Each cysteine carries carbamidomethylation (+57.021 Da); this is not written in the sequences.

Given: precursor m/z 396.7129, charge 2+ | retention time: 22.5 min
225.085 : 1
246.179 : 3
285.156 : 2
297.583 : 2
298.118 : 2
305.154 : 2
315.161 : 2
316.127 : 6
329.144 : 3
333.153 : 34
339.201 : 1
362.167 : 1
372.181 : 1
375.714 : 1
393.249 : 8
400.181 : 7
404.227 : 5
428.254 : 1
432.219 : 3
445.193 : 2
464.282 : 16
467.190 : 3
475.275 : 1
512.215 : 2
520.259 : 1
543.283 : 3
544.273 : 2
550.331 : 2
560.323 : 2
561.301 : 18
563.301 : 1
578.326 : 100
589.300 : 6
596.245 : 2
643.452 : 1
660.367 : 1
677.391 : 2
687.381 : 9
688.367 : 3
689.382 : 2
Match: DVNAFVK
Reliability: confident
Modified residues: none; Elemental formula: C36H57N9O11; Theoretical neutral mass: 791.4178 Da; Precursor error: -8.2 ppm; Explained intensity: 74%; Backbone bonds with an ion: 5 of 6; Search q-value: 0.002; Taxon: Mycobacterium phage; Neutral mass: 791.411 Da; Termini: one end was not made by the enzyme; Residues whose order the peaks leave open: V6-K7
Ions assigned: 578.326 y_5, 333.153 int. NAF, 561.301 y_5-17, 464.282 y_4, 393.249 y_3, 400.181 b_4, 246.179 y_2, 329.144 b_3, 432.219 int. VNAF, 285.156 int. VNA, 677.391 y_6, 339.201 y_6(2+), 660.367 y_6-17

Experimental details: Species sampled: Mycobacterium phage Bxb1. Pelleted phage particles lysed in 5% SDS/TEAB, S-trap trypsin digestion, desalting; nanoElute 2 with Aurora C18 column, 60 min gradient, timsTOF Pro 2 DDA-PASEF. Enzyme: trypsin. These spectra were measured on timsTOF Pro 2.